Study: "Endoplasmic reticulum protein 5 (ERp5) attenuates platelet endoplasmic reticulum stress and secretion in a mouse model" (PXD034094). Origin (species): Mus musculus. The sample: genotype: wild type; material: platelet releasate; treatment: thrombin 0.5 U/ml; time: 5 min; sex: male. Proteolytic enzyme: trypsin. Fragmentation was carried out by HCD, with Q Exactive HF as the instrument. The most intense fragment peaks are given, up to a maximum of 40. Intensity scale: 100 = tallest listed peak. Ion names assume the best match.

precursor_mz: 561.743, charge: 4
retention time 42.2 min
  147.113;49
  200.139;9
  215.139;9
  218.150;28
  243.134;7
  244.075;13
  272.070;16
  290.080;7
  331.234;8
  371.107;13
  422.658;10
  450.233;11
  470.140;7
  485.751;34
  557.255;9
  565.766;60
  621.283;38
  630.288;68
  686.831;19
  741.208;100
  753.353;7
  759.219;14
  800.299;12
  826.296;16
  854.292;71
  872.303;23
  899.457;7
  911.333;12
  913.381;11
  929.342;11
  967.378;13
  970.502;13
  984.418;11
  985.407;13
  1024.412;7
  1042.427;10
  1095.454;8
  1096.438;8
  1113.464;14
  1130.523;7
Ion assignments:
147.113: y(1)
200.139: y(2)-H2O
215.139: internal LE-CO
218.150: y(2)
243.134: internal LE
272.070: b(2)-H2O
290.080: b(2)
331.234: y(3)
371.107: b(6)-H2O++
450.233: y(8)++
485.751: y(9)++
557.255: y(10)-NH3++
565.766: y(10)++
621.283: y(11)-H2O++
630.288: y(11)++
686.831: y(12)++
741.208: b(6)-H2O
759.219: b(6)
854.292: b(7)-H2O
872.303: b(7)
899.457: y(8)
967.378: b(8)-H2O
970.502: y(9)
1130.523: y(10)
Peptide call: EC(+57.02)C(+57.02)HGDLLEC(+57.02)ADD(-18.01)RAELAK (less likely) or EC(+57.02)C(+57.02)HGDLLEC(+57.02)AD(-18.01)DRAELAK (less likely) or EC(+57.02)C(+57.02)HGDLLEC(+57.02)ADDRAE(-18.01)LAK (less likely)
The fragments leave the site open.
Protein match: Albumin (Alb, P07724)
Position in protein: 268-286
Organism: Mus musculus
Observed mass: 2242.943 Da